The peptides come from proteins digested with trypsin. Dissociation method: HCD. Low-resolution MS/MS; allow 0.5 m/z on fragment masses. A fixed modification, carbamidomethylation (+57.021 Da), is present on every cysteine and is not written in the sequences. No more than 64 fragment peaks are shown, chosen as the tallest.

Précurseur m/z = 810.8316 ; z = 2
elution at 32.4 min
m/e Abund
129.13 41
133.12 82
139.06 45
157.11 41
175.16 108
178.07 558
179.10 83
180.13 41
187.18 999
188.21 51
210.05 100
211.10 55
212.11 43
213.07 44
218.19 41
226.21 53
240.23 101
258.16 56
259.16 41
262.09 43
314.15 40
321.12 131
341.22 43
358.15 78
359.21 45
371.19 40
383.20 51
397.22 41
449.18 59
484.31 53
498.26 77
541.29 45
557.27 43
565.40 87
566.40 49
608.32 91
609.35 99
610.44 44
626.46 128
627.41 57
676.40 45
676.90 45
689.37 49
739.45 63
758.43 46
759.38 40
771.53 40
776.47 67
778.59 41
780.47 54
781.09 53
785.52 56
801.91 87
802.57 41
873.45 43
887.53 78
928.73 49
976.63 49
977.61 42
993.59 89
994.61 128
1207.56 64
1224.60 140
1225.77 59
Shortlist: {"CCQSNGCNKDPLPA": "tentative"}
Measured neutral mass: 1619.649 Da
Assignments: 133.12 a1 | 187.18 y2 | 321.12 b2 | 397.22 y4 | 449.18 b3 | 689.37 b6-H2O | 801.91 precursor-H2O++ | 1207.56 b10-NH3 | 1224.60 b10 | 1225.77 b10 M+1